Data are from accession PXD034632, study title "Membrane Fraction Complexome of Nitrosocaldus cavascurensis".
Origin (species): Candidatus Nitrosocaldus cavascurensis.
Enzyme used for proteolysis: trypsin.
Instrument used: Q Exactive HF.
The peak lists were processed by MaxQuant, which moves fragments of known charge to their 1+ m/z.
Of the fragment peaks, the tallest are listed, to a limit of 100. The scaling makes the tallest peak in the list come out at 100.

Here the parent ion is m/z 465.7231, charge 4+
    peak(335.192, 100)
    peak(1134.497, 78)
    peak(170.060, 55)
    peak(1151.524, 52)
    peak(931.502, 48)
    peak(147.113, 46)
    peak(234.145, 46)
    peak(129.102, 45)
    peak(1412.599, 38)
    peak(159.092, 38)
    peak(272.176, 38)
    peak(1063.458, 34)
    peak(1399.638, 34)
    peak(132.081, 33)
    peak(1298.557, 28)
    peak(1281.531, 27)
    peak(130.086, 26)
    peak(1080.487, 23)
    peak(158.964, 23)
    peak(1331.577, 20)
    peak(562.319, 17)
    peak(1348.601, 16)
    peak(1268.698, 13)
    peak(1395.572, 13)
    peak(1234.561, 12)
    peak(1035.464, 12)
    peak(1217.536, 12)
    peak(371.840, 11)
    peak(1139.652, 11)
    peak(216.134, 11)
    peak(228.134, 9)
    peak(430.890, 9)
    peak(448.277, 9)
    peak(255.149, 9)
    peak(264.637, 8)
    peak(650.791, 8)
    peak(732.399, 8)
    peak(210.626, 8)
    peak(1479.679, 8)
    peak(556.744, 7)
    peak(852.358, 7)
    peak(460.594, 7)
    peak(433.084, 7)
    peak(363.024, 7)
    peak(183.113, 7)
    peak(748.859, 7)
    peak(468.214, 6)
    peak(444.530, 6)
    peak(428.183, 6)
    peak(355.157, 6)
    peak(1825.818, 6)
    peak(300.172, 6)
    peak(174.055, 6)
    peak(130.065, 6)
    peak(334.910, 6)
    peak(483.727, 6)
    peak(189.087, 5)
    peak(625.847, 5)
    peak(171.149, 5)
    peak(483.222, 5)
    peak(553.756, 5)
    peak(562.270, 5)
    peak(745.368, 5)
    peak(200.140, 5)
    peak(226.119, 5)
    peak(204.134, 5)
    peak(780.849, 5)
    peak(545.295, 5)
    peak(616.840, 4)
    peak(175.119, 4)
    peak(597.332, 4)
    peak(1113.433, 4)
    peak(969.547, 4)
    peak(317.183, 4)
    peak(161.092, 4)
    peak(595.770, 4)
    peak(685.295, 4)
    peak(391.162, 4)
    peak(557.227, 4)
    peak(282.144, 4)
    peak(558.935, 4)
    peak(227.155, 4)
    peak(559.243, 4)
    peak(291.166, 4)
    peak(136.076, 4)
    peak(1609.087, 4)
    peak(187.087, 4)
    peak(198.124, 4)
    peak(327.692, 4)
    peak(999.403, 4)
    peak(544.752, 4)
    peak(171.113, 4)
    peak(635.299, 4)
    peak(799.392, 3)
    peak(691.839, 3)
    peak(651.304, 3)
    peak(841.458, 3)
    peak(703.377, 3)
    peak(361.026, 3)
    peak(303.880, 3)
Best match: WINEHRDEAM[Oxidation]NITSK
Posterior probability: 99%
Alternative assignments: none
Mods: oxidation on M10
Chemical formula: C78H122N24O27S
Intensity explained: 56%
Bonds covered: 8 of 14
Measured neutral mass: 1858.863 Da
Order taken from the database: W1-I2, N3-E8
Fragment ions:
y1 147.113
y2 234.145
y3 335.192
y4 448.277
y5 562.319
b2 300.172
b8 1080.487
b9 1151.524
b10 1298.557
b11 1412.599
y1-H2O 129.102
y1-NH3 130.086
y2-H2O 216.134
y3-H2O 317.183
y5-NH3 545.295
b8-NH3 1063.458
b9-NH3 1134.497
b10-CH4SO 1234.561
b10-NH3 1281.531
b11-CH4SO 1348.601
b11-NH3 1395.572
a2 272.176
internal TS-CO 161.092
internal TS 189.087
internal IN-CO 200.140
internal IN 228.134
imm. W 159.092